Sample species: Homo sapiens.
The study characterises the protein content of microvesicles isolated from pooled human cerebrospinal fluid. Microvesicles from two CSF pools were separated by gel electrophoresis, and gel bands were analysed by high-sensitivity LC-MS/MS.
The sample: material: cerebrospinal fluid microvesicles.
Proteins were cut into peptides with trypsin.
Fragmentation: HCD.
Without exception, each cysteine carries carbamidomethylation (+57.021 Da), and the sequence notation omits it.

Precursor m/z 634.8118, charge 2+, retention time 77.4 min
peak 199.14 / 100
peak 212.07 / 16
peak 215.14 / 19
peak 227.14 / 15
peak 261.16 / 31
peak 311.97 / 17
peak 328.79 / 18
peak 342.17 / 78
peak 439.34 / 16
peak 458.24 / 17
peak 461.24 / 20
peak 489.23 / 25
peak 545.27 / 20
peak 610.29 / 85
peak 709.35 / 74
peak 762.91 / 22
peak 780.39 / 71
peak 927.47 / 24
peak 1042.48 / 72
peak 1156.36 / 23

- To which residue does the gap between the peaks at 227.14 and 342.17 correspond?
  Subtraction gives 115.03, which matches the residue mass of aspartate (D) (115.03).

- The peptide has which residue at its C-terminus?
  K, that is, lysine.

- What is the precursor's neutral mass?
  In daltons, 1267.609, from (m/z − 1.00728) × 2.

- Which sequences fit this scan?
  [+42.0106]-ALDFAVGEYNK - 99%

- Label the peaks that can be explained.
  - 199.14: a2
- 227.14: b2
- 261.16: y2
- 342.17: b3
- 461.24: a4
- 489.23: b4
- 610.29: y5
- 709.35: y6
- 780.39: y7
- 927.47: y8
- 1042.48: y9